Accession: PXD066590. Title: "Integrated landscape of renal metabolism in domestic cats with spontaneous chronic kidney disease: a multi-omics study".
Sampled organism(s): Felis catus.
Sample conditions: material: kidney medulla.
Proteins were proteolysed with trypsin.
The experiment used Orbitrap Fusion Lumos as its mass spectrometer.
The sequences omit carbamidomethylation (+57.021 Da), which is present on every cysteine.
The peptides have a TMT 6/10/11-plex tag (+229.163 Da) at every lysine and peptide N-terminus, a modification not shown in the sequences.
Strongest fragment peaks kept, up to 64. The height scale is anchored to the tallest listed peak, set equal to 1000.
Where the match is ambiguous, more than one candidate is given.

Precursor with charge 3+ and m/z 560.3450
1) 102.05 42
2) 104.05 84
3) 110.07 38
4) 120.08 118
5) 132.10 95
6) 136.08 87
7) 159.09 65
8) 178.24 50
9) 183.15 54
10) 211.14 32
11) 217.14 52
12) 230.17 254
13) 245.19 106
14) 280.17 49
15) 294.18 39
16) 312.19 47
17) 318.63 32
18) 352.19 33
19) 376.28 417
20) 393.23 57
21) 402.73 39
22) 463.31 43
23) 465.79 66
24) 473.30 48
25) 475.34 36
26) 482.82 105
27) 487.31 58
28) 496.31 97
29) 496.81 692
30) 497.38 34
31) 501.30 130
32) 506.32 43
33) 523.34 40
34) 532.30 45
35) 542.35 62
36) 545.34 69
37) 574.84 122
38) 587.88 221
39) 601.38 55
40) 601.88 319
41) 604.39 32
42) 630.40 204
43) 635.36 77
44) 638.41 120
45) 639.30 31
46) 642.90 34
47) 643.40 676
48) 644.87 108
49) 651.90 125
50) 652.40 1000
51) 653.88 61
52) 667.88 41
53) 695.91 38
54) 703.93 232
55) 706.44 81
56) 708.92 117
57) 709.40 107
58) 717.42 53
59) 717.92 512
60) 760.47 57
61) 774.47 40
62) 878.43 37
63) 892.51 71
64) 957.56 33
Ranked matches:
1) YLEKPITMLL 99%
PTMs: only the fixed ones
Molecular formula: C74[13C]8H137N13[15N]2O19S
Mass error: -0.8 ppm
Matched intensity: 57%
Protein's organism: Felis catus
Measured neutral mass: 1678.013 Da
Stretches of unproven order: none
Fragment annotation: 132.10 (y1), 245.19 (y2), 393.23 (b1), 506.32 (b2), 635.36 (b3), 496.81 (b4++), 545.34 (b5++), 601.88 (b6++), 652.40 (b7++), 717.92 (b8++), 774.47 (b9++), 643.40 (b7-H2O++), 708.92 (b8-H2O++), 183.15 (internal PI-CO), 211.14 (internal PI), 294.18 (internal PIT-H2O), 312.19 (internal PIT), 487.31 (internal EK), 102.05 (immonium E), 104.05 (immonium M), 136.08 (immonium Y), 230.17 (cleaved tag)